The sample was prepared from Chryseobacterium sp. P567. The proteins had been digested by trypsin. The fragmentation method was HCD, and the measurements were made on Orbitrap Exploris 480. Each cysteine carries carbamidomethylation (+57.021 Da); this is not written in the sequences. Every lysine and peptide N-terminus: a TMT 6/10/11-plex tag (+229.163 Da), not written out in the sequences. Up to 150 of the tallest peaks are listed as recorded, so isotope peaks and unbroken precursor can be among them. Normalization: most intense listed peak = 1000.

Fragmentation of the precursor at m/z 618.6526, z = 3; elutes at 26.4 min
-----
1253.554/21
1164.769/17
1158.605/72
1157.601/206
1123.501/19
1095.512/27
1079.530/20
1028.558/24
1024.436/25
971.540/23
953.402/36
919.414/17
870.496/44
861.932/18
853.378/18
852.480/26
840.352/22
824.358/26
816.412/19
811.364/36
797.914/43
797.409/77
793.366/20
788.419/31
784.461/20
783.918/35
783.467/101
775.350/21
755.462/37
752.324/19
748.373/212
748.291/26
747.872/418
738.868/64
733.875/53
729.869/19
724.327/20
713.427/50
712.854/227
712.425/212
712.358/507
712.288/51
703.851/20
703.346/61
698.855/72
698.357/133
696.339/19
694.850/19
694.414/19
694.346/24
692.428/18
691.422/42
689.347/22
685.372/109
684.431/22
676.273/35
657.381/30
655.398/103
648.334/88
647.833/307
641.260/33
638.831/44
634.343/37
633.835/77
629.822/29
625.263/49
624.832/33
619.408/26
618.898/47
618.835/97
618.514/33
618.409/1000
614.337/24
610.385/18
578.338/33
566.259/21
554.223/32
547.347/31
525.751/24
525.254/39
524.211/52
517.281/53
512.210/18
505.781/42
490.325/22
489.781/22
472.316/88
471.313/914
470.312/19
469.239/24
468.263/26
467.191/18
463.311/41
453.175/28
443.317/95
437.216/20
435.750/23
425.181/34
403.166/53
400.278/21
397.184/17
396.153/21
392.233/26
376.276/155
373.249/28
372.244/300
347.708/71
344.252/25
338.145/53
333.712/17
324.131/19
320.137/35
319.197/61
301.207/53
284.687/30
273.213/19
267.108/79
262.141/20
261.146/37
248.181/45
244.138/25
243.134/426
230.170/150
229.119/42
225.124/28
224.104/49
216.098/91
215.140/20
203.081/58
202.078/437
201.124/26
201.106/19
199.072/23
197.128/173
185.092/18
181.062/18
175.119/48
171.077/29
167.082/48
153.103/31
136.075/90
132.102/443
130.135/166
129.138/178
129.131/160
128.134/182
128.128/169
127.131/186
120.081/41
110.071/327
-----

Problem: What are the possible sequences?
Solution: AAVPSGASTGEHEAVEL [0.99]

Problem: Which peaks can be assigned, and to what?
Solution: y1 132.102 | y2 261.146 | b1 301.207 | b2 372.244 | b3 471.313 | b5 655.398 | b6 712.425 | b8 870.496 | b9 971.540 | b10 1028.558 | b11 1157.601 | b12^2 647.833 | b13^2 712.358 | b14^2 747.872 | b15^2 797.409 | b16^2 861.932 | y2-H2O 243.134 | b6-H2O 694.414 | b8-H2O 852.480 | b12-H2O^2 638.831 | b13-H2O^2 703.346 | b14-H2O^2 738.868 | a1 273.213 | a2 344.252 | a3 443.317 | int PS-H2O 167.082 | int PS 185.092 | int VP 197.128 | int VE-CO 201.124 | int SGA 216.098 | int VE 229.119 | int EH 267.108 | int HEA-H2O 320.137 | int GEH 324.131 | int HEA 338.145 | int EHE 396.153 | int TGEH 425.181 | int HEAV 437.216 | int GEHE 453.175 | int EHEA 467.191 | imm. H 110.071 | tag ion 230.170 | reporter ion 127.131 | reporter ion 128.128 | reporter ion 128.134 | reporter ion 129.131 | reporter ion 129.138 | reporter ion 130.135 | y2-H2O iso1 244.138 | b2 iso1 373.249 | b3 iso1 472.316 | b12^2 iso1 648.334 | b13-H2O^2 iso1 703.851 | b13^2 iso1 712.854 | b6 iso1 713.427 | b14^2 iso1 748.373 | b15^2 iso1 797.914 | b11 iso1 1158.605

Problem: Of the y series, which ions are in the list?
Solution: y1 and y2.

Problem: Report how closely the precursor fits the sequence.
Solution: By calculation the m/z is 618.6529, which means an error of -0.5 ppm.